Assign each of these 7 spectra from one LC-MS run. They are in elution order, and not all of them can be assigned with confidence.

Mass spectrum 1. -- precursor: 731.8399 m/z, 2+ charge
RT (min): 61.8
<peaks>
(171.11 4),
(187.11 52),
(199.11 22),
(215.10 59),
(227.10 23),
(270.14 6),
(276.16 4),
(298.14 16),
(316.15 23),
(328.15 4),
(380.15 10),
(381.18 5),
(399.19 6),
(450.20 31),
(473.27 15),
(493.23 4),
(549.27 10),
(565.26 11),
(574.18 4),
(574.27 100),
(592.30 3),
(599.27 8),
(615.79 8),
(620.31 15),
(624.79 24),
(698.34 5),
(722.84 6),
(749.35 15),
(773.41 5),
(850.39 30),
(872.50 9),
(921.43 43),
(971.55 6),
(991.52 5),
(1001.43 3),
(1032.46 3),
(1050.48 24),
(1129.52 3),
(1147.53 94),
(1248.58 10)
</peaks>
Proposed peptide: DVTPEATEAVC(+71.04)EK
Chance of being right: 90%
Monoisotopic mass: 1461.6657 Da
Share of listed intensity explained: 88%
Labelled peaks: internal AV (171.11) | a2 (187.11) | internal TP (199.11) | b2 (215.10) | internal PE (227.10) | y2 (276.16) | b3-H2O (298.14) | b3 (316.15) | internal TPE (328.15) | internal TPEA (399.19) | y3 (450.20) | y4 (549.27) | y10-H2O(2+) (565.26) | y10(2+) (574.27) | y11-H2O(2+) (615.79) | y5 (620.31) | y11(2+) (624.79) | parent-H2O(2+) (722.84) | y6 (749.35) | y7 (850.39) | y8 (921.43) | y9-H2O (1032.46) | y9 (1050.48) | y10-H2O (1129.52) | y10 (1147.53) | y11 (1248.58)

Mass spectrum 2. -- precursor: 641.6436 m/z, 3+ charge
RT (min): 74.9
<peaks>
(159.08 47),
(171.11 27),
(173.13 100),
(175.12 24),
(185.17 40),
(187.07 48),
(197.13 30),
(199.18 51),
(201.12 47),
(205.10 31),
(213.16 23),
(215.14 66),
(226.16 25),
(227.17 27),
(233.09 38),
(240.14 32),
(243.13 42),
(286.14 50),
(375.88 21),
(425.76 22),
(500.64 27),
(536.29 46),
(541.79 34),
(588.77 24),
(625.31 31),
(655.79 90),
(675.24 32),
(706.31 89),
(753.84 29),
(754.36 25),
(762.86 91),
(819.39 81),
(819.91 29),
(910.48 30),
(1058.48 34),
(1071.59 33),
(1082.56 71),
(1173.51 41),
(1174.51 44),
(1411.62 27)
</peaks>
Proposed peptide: ADVIITHDTGC(+71.04)TTTFEK
Chance of being right: 70%
Labelled peaks: a2 (159.08) | b2 (187.07) | b3 (286.14) | y5 (625.31) | y11(2+) (655.79) | y12(2+) (706.31) | y13-H2O(2+) (753.84) | y13(2+) (762.86) | y14(2+) (819.39) | y9 (1058.48) | y10 (1173.51) | y10 isotope (1174.51) | y12 (1411.62)

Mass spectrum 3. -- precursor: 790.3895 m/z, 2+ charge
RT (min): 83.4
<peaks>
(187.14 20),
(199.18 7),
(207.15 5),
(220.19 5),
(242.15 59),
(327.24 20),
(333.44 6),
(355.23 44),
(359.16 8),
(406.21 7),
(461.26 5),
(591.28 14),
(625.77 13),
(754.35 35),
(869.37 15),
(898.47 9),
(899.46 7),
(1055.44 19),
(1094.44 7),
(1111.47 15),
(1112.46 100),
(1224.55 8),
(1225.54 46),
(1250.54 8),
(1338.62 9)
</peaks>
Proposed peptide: AGIIIGGEN(+0.98)YGQGSSR
Chance of being right: 99%
Monoisotopic mass: 1578.7638 Da
Share of listed intensity explained: 75%
Labelled peaks: b3 (242.15) | a4 (327.24) | b4 (355.23) | y4 (406.21) | y6 (591.28) | y7 (754.35) | y8 (869.37) | y10 (1055.44) | y11 (1112.46) | y12 (1225.54) | y13 (1338.62)

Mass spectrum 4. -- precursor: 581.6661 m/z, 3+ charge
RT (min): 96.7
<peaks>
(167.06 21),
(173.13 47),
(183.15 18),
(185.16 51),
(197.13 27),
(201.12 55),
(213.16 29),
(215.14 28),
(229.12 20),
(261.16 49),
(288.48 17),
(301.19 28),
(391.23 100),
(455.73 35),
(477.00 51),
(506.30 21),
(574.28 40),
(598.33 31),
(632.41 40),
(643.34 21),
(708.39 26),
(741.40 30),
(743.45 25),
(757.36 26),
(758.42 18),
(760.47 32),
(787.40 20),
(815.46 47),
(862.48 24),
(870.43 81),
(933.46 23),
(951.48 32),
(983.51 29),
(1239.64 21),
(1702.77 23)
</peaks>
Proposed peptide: INN(+0.98)RLEEIQLKPFK
Chance of being right: 55%
Could also be: IN(+0.98)NRLEEIQLKPFK (prob. 40%)
Labelled peaks for the first candidate: y3 (391.23) | y5 (632.41) | b6 (741.40) | y6-NH3 (743.45) | y12(2+) (758.42) | y6 (760.47) | y13(2+) (815.46) | b7 (870.43) | b8 (983.51)

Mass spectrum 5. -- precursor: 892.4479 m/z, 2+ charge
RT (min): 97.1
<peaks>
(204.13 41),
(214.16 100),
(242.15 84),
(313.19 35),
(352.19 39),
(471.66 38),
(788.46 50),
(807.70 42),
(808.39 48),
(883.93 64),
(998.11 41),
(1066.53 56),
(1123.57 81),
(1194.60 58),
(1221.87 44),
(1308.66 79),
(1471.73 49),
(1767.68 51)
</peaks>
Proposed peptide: QIAYNAGYDGSVVLE(+57.02)K
Chance of being right: 20%
Could also be: QIAYNAGYDGSVVLEK(+57.02) (prob. 15%)
Labelled peaks for the first candidate: a2 (214.16) | b2 (242.15) | b3 (313.19) | y7 (788.46) | parent-NH3(2+) (883.93) | y9 (1066.53) | y10 (1123.57) | y11 (1194.60) | y12 (1308.66) | y13 (1471.73)

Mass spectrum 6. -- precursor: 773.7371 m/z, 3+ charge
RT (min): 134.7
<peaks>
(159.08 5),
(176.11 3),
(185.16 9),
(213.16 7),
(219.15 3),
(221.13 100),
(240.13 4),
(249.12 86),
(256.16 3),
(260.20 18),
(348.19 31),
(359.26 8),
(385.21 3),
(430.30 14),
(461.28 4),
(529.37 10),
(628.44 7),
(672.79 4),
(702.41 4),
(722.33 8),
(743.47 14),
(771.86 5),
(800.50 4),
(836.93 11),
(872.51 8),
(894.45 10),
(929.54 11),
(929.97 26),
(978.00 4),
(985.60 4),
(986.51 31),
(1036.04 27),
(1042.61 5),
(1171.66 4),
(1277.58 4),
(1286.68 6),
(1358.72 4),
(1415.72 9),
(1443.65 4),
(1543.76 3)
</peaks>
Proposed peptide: TFVLADEKEDELE(+57.02)DVVAVLK
Chance of being right: 60%
Could also be: TFVLADEKEDELED(+57.02)VVAVLK (prob. 10%)
Labelled peaks for the first candidate: internal VL-CO (185.16) | internal VL (213.16) | a2 (221.13) | b2 (249.12) | y2 (260.20) | b3 (348.19) | y3 (359.26) | internal DVVA (385.21) | y4 (430.30) | b4 (461.28) | y5 (529.37) | y6 (628.44) | y7 (743.47) | y14(2+) (836.93) | y15(2+) (894.45) | y8 (929.54) | y16(2+) (929.97) | y17-NH3(2+) (978.00) | y17(2+) (986.51) | y18(2+) (1036.04) | y9 (1042.61) | y10 (1171.66) | b11 (1277.58) | y11 (1286.68) | y12 (1415.72)

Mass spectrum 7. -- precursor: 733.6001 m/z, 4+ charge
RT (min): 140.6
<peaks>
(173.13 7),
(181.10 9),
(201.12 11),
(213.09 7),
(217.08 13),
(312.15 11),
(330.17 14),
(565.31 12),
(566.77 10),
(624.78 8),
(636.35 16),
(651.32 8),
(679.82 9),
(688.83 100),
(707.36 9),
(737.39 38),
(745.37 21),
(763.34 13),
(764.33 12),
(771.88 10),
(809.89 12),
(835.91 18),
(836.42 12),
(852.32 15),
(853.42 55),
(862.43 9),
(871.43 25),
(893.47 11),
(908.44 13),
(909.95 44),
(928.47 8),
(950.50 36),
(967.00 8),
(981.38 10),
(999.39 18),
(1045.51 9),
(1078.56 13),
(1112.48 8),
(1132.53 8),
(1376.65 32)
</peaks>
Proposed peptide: ETEETFDFIISEIPFSHAFEEERK selected as M+1
Chance of being right: 90%
Monoisotopic mass: 2929.3658 Da
Share of listed intensity explained: 61%
Labelled peaks: internal IS-CO (173.13) | internal IS (201.12) | b2-H2O (213.09) | internal SE (217.08) | internal ISE-H2O (312.15) | internal ISE (330.17) | y9(2+) (566.77) | y11-H2O(2+) (679.82) | y11(2+) (688.83) | y12(2+) (745.37) | y13(2+) (809.89) | b7 (852.32) | y14(2+) (853.42) | y7 (908.44) | y15(2+) (909.95) | b8-H2O (981.38) | b8 (999.39) | y8 (1045.51) | b9 (1112.48) | y9 (1132.53) | y11 (1376.65)

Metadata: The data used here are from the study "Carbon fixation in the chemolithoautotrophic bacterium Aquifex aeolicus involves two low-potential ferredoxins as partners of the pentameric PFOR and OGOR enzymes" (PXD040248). The sample was prepared from Aquifex aeolicus. Conditions of this sample: strain: VF5; material: cells; medium: SME mineral medium with H2/CO2 and thiosulfate; time: late exponential phase; extract: soluble fraction. The peptides come from proteins digested with trypsin. Spectra were acquired by HCD fragmentation; the instrument was Q Exactive.